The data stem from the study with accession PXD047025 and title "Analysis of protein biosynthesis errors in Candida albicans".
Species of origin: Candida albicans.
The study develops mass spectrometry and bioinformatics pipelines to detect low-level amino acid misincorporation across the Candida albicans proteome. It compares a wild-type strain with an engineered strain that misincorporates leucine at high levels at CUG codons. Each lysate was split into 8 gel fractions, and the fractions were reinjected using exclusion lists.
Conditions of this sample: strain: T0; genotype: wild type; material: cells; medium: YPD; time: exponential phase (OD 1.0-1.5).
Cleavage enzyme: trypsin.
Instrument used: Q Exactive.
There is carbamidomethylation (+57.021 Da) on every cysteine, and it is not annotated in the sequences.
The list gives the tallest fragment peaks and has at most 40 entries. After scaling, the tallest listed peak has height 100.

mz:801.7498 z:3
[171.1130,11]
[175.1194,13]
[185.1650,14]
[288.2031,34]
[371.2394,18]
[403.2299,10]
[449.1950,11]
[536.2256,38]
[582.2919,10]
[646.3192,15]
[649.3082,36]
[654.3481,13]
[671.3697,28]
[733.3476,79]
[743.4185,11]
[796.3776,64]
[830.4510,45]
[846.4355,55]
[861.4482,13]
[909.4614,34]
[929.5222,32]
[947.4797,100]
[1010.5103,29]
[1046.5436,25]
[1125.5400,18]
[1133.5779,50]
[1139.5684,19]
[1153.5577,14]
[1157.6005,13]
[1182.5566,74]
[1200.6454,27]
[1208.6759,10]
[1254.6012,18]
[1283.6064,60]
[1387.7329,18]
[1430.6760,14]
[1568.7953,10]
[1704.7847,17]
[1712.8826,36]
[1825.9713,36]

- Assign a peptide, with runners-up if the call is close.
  {"DKSLNLPTNSSISVTLSQDDLR": 0.99}

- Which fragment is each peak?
  175.1194 [y1] | 288.2031 [y2] | 403.2299 [y3] | 646.3192 [y5] | 654.3481 [b6-NH3] | 671.3697 [b6] | 733.3476 [y6] | 846.4355 [y7] | 947.4797 [y8] | 1046.5436 [y9] | 1133.5779 [y10] | 1139.5684 [b11-H2O]
Probable co-eluting peptide: AVFTGDTLFISGCGR/2 at m/z 800.89, with 171.1130 [b2] | 449.1950 [y4] | 536.2256 [y5] | 649.3082 [y6] | 796.3776 [y7] | 909.4614 [y8] | 1010.5103 [y9] | 1125.5400 [y10] | 1182.5566 [y11] | 1283.6064 [y12] | 1430.6760 [y13]